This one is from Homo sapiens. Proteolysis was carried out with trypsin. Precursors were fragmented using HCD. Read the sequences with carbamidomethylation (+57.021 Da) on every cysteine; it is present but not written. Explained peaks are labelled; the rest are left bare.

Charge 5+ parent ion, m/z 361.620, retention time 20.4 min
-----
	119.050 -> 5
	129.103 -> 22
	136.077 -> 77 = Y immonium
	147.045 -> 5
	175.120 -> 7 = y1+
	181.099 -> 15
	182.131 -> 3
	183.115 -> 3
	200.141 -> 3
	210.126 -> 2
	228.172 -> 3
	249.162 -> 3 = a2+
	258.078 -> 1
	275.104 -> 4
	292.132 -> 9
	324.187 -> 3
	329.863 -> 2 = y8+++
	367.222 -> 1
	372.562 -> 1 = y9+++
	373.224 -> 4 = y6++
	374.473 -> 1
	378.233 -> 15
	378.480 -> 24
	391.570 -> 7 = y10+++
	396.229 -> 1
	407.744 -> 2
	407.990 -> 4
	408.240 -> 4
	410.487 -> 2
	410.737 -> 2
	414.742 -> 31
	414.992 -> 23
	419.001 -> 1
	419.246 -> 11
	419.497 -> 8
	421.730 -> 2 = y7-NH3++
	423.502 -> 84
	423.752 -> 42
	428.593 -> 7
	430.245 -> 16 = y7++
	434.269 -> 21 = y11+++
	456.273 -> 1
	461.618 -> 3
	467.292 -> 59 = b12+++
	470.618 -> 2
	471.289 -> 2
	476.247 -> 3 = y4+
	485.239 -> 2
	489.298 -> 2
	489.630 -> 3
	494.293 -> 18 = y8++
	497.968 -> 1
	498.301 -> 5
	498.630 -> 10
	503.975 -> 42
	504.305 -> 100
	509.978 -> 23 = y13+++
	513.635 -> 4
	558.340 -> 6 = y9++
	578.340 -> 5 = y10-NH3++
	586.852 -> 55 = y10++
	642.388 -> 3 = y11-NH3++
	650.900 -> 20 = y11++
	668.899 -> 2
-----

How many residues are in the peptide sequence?
Residue count: 15.

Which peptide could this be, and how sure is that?
LYQVKGKKNIRATER
Reliability: secure, 99%
Could also be: none